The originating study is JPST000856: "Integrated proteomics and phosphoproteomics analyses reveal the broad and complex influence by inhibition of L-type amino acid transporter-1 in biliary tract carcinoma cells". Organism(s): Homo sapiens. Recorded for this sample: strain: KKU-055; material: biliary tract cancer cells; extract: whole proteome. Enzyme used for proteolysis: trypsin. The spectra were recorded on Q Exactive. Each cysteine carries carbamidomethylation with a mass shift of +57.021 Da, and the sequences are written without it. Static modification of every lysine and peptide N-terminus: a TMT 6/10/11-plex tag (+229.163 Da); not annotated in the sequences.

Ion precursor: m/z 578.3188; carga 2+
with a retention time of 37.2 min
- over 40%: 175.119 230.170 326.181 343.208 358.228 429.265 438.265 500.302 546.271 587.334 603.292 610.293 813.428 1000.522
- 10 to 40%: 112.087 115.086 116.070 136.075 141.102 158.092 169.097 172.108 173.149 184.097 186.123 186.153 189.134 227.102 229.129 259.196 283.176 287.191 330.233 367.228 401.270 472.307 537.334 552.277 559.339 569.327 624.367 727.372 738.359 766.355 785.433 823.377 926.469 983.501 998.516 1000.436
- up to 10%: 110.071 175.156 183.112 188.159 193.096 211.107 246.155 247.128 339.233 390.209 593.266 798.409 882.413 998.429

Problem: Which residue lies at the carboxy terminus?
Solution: That is arginine (R).

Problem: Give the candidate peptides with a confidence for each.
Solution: GAAASPEPAR (prob. 0.99)

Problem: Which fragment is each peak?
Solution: 112.087 [Imm-R-NH3]; 141.102 [int(PA-CO)]; 158.092 [y1-NH3+]; 169.097 [int(PA)]; 175.119 [y1+]; 227.102 [int(PE)]; 229.129 [y2-NH3+]; 230.170 [tag ion]; 246.155 [y2+]; 259.196 [a1+]; 287.191 [b1+]; 326.181 [y3-NH3+]; 330.233 [a2+]; 343.208 [y3+]; 358.228 [b2+]; 401.270 [a3+]; 429.265 [b3+]; 472.307 [a4+]; 500.302 [b4+]; 552.277 [y5-NH3+]; 559.339 [a5+]; 569.327 [b5-H2O+]; 587.334 [b5+]; 727.372 [y7+]; 785.433 [a7+]; 798.409 [y8+]; 813.428 [b7+]

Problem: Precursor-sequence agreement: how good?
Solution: The error is -1.4 ppm relative to the theoretical m/z of 578.3196.

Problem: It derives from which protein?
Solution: Matrix-remodeling-associated protein 7 (MXRA7, P84157), residues 30 to 39.

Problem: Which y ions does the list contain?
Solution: y1, y2, y3, y7 and y8.

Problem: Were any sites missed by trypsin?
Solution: No site was missed.